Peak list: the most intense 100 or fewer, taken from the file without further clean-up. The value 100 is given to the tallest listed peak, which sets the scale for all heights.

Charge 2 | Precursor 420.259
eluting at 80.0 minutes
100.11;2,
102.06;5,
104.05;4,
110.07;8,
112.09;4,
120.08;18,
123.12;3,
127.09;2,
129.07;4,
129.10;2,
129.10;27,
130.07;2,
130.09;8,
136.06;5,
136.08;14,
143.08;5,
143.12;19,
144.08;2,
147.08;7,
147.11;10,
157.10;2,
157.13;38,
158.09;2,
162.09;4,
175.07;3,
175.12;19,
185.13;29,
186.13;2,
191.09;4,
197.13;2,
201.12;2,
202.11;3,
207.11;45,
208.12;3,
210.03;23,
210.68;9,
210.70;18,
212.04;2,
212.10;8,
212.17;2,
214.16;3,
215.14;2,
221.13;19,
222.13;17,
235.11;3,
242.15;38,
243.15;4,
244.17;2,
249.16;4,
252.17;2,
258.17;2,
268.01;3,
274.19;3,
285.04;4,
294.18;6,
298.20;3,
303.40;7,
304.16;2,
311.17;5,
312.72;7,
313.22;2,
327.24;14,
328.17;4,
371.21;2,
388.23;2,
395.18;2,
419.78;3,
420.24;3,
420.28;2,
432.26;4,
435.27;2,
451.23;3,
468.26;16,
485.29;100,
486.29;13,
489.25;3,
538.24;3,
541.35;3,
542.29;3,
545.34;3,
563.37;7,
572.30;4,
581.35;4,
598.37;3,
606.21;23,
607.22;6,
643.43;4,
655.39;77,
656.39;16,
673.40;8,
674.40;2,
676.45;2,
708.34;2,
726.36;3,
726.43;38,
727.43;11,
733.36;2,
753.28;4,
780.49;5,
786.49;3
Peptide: LAGIPNVR
Confidence: 0.99
Explained intensity: 48%; Protein: Aminomethyltransferase (Gcst, Q5BII9); Neutral mass: 838.503 Da; Termini: one end was not made by the enzyme
Fragment ions: 112.09 immonium R-NH3; 129.07 AG internal; 157.13 a(2); 158.09 y(1)-NH3; 175.12 y(1); 185.13 b(2); 186.13 b(2) M+1; 212.10 PN internal; 214.16 a(3); 242.15 b(3); 243.15 y(4) 2+; 274.19 y(2); 311.17 PNV internal; 371.21 y(3)-NH3; 388.23 y(3); 468.26 y(4)-NH3; 485.29 y(4); 486.29 y(4) M+1; 581.35 y(5)-NH3; 598.37 y(5); 655.39 y(6); 656.39 y(6) M+1; 726.43 y(7); 727.43 y(7) M+1

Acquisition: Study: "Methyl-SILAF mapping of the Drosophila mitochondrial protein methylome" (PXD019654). Material from Drosophila melanogaster was analysed. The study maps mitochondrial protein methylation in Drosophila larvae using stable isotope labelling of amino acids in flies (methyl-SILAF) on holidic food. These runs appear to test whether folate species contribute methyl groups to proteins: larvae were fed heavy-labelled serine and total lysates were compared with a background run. Protease for the digest: trypsin. Fragmented by HCD.